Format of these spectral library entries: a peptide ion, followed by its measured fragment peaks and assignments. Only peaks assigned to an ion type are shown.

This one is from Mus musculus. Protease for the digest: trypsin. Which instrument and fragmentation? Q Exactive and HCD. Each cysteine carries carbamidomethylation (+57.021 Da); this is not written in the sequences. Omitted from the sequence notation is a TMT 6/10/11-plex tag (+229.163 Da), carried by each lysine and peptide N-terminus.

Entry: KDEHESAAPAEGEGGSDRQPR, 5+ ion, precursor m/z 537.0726
102.06 = 0.46 immonium E
110.07 = 0.38 immonium H
272.17 = 0.29 y2
278.67 = 0.48 y4^2
323.52 = 0.23 b4^3
351.73 = 1.00 b2^2
366.54 = 0.42 b5^3
395.55 = 0.67 b6^3
416.25 = 0.77 b3^2
436.72 = 0.41 y8^2
452.55 = 0.18 y13^3
484.78 = 0.88 b4^2
529.75 = 0.53 y10^2
549.30 = 0.42 b5^2
556.33 = 0.22 y4
583.81 = 0.55 b6-18^2
592.82 = 0.46 b6^2
594.27 = 0.48 y11^2
619.33 = 0.32 b7-18^2
628.34 = 0.43 b7^2
629.79 = 0.65 y12^2
663.86 = 0.41 b8^2
678.32 = 0.70 y13^2
Reliability: confident, 99%

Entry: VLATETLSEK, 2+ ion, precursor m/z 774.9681
102.06 = 0.02 immonium E
230.17 = 1.00 intact tag
301.24 = 0.29 a1
329.24 = 0.45 b1
376.28 = 0.26 y1
414.33 = 0.03 a2
442.32 = 0.27 b2
485.37 = 0.02 a3
505.32 = 0.07 y2
513.36 = 0.16 b3
592.35 = 0.17 y3
614.41 = 0.07 b4
705.44 = 0.07 y4
715.45 = 0.02 a5
725.44 = 0.02 b5-18
743.45 = 0.08 b5
765.96 = 0.03 precursor-18^2
766.46 = 0.04 precursor-18^2 M+1
806.48 = 0.09 y5
826.49 = 0.04 b6-18
844.50 = 0.08 b6
917.51 = 0.02 y6-18
935.53 = 0.05 y6
939.57 = 0.04 b7-18
957.59 = 0.04 b7
1026.61 = 0.02 b8-18
1036.57 = 0.07 y7
1044.61 = 0.02 b8
1107.61 = 0.07 y8
1155.64 = 0.02 b9-18
1220.70 = 0.08 y9
Reliability: confident, 99%

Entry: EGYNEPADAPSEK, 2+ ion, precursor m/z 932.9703
136.08 = 0.02 immonium Y
230.17 = 1.00 intact tag
284.12 = 0.07 PAD internal
331.22 = 0.17 a1
359.21 = 0.24 b1
376.28 = 0.42 y1
416.23 = 0.19 b2
505.32 = 0.07 y2
551.30 = 0.27 a3
579.30 = 0.21 b3
592.35 = 0.07 y3
665.35 = 0.09 a4
689.40 = 0.48 y4
693.34 = 0.45 b4
742.43 = 0.03 y5-18
760.44 = 0.53 y5
794.39 = 0.19 a5
822.38 = 0.33 b5
875.47 = 0.09 y6
919.43 = 0.03 b6
1043.56 = 0.24 y8
1088.48 = 0.02 b8-17
1105.50 = 0.33 b8
1176.54 = 0.07 b9
1177.54 = 0.07 b9 M+1
Reliability: confident, 99%